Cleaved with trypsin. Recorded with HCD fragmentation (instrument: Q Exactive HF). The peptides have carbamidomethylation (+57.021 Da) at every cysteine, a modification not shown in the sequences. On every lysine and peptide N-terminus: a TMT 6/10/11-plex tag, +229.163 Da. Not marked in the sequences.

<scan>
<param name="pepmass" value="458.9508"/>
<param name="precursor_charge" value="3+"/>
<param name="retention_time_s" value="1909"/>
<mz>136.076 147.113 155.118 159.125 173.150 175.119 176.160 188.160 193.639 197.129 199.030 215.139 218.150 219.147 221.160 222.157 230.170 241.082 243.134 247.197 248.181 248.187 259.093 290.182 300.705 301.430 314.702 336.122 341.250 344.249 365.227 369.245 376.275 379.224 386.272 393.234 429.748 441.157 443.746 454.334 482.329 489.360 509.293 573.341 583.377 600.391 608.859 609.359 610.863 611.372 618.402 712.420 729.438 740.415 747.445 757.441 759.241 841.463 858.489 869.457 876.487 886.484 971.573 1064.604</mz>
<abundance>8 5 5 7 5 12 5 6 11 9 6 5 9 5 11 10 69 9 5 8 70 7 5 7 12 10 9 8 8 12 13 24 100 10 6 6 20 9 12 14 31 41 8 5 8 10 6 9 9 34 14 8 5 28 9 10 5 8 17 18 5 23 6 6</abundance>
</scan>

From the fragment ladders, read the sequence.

Converting the precursor at m/z 458.9508 (3+) to neutral mass gives 1373.831 Da.

y ions: C-terminus first, starting mass water plus a proton (19.018):
y1 376.275: +357.257 = K(+229.16)
y2 489.360: +113.085 = L/I
y3 618.402: +129.042 = E
y4 747.445: +129.043 = E
y5 876.487: +129.042 = E
Delta mass, final y ion to intact peptide (MH+): 498.35 = a mass that would fit L/I + R, after taking off the terminal +229.16

b fragments, read from the N-terminus, starting with one proton (1.007):
b1 386.272: +385.265 = R with the terminal +229.16
b? 757.441: +371.169 = an open gap
b? 886.484: +129.043 = E
From the end of the b ladder to the whole peptide (MH+, less water): 470.34 = a mass that would fit K(+229.16) + L/I

b 386.272 plus y 876.487 differs from the neutral mass plus two protons by 113.09 = L/I

It matches RLEEEIK, which is 1373.828 Da by calculation. The steps do not tell L from I, so the letters chosen there are not shown by the ladders.

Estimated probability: 0.99
Ion assignments:
ion	m/z
y1	376.275
whole tag	230.170
y2	489.360
b3-NH3	611.372
b2-NH3	482.329
b4-NH3	740.415
b5	886.484
b5-NH3	869.457
a5	858.489
y3	618.402
b5++	443.746
b1++	193.639
y3-H2O	600.391
b4++	379.224
b4	757.441
b3++	314.702
y4	747.445
internal EE-H2O	241.082
b1	386.272
internal EE	259.093
y4-H2O	729.438
y5	876.487
internal LE	243.134
internal LE-CO	215.139